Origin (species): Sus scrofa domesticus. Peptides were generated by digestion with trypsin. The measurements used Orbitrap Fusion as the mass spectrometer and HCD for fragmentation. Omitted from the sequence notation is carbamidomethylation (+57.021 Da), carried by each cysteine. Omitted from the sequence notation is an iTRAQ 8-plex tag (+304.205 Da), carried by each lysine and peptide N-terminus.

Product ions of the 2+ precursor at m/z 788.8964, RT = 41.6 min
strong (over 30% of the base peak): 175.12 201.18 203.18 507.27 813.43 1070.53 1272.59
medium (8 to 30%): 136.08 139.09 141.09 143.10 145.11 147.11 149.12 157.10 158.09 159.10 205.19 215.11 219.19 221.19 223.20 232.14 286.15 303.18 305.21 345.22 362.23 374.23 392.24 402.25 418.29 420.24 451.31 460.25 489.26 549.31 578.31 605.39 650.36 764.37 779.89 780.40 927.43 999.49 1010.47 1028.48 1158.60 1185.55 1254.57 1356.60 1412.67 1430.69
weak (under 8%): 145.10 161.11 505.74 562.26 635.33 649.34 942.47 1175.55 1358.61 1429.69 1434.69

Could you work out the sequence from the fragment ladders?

With m/z 788.8964 and charge 2+, the precursor has a neutral mass of 1575.778 Da.

The y-ion series, read from the C-terminus, with a start of 19.018 (water plus a proton):
y1 175.12: +156.10 = R
y2 232.14: +57.02 = G
y3 303.18: +71.04 = A
y4 402.25: +99.07 = V
y5 549.31: +147.06 = F
y6 650.36: +101.05 = T
y7 813.43: +163.07 = Y
y8 942.47: +129.04 = E
y9 999.49: +57.02 = G
y10 1070.53: +71.04 = A
y11 1185.55: +115.02 = D
Delta (MH+ - last y): 391.24 = S with the terminal +304.21

b series (read from the N-terminus; start 1.007, a proton):
b1 392.24: +391.23 = S with the terminal +304.21
b2 507.27: +115.03 = D
b3 578.31: +71.04 = A
b4 635.33: +57.02 = G
b5 764.37: +129.04 = E
b6 927.43: +163.06 = Y
b7 1028.48: +101.05 = T
b8 1175.55: +147.07 = F

SDAGEYTFVAGR, calculated mass 1575.784 Da, is the peptide that was matched.

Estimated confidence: confident
Fragment ions: y(1) (175.12); y(2) (232.14); y(3) (303.18); y(4) (402.25); y(5) (549.31); y(6) (650.36); y(7) (813.43); y(8) (942.47); y(9) (999.49); y(10) (1070.53); y(11) (1185.55); b(1) (392.24); b(2) (507.27); b(3) (578.31); b(4) (635.33); b(5) (764.37); b(6) (927.43); b(7) (1028.48); b(8) (1175.55); y(1)-17 (158.09); y(2)-17 (215.11); y(3)-17 (286.15); b(2)-18 (489.26); b(7)-18 (1010.47); precursor-18^2+ (779.89); imm(Y) (136.08); precursor-18^2+ iso1 (780.40)